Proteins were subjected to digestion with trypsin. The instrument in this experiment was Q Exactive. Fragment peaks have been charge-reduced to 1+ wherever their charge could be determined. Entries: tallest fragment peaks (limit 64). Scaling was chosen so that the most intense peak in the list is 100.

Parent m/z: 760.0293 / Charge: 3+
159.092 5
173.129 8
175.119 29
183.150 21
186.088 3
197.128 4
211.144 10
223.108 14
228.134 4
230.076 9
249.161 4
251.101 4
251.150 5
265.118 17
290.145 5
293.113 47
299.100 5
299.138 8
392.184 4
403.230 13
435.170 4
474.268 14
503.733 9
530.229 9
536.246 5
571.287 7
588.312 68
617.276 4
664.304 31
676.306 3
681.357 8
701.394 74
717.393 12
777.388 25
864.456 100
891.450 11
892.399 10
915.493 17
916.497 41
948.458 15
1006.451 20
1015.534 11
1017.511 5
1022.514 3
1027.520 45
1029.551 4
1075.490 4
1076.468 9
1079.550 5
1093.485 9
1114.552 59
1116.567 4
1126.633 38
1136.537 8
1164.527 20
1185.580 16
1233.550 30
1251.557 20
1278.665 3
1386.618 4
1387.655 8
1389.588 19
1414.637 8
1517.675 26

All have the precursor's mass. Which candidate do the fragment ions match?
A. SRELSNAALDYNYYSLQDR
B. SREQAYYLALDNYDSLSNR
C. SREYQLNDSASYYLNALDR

Which one? C, SREYQLNDSASYYLNALDR.

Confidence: 99%
Fragment matches: 175.119 y_1 | 290.145 y_2 | 403.230 y_3 | 474.268 y_4 | 588.312 y_5 | 701.394 y_6 | 864.456 y_7 | 1027.520 y_8 | 1114.552 y_9 | 1185.580 y_10 | 1387.655 y_12 | 536.246 b_4 | 664.304 b_5 | 777.388 b_6 | 1006.451 b_8 | 503.733 b_8^2 | 1093.485 b_9 | 1164.527 b_10 | 1251.557 b_11 | 571.287 y_5-NH3 | 1075.490 b_9-H2O | 1076.468 b_9-NH3 | 1233.550 b_11-H2O | 617.276 b_11-H2O^2 | 1136.537 a_10 | 186.088 internal NA | 223.108 internal SY-CO | 228.134 internal LN | 230.076 internal ND | 251.101 internal SY | 265.118 internal EY-CO | 293.113 internal EY